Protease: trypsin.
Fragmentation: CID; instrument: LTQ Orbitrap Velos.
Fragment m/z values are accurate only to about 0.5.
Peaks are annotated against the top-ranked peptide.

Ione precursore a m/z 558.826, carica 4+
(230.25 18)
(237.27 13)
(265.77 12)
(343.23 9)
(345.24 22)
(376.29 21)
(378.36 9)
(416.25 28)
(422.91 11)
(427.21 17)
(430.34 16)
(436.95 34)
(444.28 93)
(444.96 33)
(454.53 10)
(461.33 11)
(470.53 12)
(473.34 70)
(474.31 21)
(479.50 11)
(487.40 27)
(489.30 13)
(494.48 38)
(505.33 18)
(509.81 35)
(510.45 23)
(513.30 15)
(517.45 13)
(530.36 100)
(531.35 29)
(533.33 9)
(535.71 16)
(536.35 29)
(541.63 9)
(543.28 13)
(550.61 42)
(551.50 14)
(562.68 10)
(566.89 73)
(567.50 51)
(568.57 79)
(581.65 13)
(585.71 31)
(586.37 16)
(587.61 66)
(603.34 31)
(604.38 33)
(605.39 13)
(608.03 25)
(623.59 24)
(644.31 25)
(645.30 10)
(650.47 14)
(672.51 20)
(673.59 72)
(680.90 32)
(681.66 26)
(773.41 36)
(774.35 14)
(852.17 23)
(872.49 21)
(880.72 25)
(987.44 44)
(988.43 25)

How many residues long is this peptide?
A total of 14 residues.

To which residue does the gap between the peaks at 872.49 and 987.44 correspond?
The residue mass of aspartate (D) is 115.03, which matches the gap of 114.95.

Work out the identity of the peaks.
y1 +K[+229.1629] (376.29), y2 +P (473.34), y2++ (237.27), y3 +G (530.36), y3++ (265.77), y4++ +K[+229.1629] (444.28), y5++ +M (509.81), y6++ +N (566.89), y7++ +L (623.59), y8++ +D (680.90), y8+++ (454.53), b1 +[+229.1629]-I (343.23), b2 +S (430.34), b5 +MPD (773.41), b6 +V (872.49), b7 +D (987.44), b7++ (494.48), b8++ +L (550.61), b9++ +N (608.03), b10++ +M (673.59), b11++ +K[+229.1629] (852.17), b12++ +G (880.72), y3-NH3 (513.30), b3-H2O (543.28), a3 (533.33), y2 M+1 (474.31), y3 M+1 (531.35), b5 M+1 (774.35), b7 M+1 (988.43)

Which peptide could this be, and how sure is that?
[+229.1629]-ISMPDVDLNMK[+229.1629]GPK[+229.1629] - 99%